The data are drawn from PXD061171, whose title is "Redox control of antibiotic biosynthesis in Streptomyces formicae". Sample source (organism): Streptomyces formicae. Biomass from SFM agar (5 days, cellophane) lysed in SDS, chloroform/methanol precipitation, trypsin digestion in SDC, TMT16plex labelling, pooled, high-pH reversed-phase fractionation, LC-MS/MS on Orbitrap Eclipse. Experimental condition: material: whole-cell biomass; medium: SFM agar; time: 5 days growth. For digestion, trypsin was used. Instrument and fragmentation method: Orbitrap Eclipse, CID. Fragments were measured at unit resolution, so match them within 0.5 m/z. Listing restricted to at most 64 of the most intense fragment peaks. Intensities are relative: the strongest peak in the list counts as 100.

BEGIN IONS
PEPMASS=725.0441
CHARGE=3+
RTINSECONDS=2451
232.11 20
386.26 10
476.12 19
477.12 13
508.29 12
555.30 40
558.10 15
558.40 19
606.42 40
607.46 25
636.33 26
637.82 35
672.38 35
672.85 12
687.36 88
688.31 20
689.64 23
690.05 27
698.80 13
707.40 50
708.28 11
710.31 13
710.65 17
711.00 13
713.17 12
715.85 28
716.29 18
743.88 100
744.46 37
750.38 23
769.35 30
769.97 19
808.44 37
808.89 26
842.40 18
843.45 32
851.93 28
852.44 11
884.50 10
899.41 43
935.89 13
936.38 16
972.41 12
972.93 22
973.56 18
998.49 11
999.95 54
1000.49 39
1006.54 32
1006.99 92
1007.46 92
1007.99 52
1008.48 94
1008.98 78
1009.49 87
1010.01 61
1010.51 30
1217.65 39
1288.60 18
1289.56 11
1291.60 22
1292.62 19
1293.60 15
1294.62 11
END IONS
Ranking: {"(+304.21)-TTENPGITRPDESPAQR": "secure, 99%"}
Modified residues: a TMTpro tag on the N-terminus | Elemental formula: C84[13C]7H150N26[15N]2O33 | Error: +0.4 ppm | Explained intensity: 27% | Bond coverage: 10 of 16 | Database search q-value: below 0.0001 | Species: Streptomyces formicae | Order not shown by the fragments: T2-E3, P5-I7, T8-R9, P10-D11, P14-A15
Annotated peaks:
743.88 → b11++
687.36 → y6
999.95 → b16++
899.41 → y8
808.44 → b12++
637.82 → b9++
769.35 → y14++
851.93 → b13++
636.33 → b3
750.38 → b4
688.31 → y6 isotope
558.40 → y5
936.38 → b15++
884.50 → y16++
386.26 → y10+++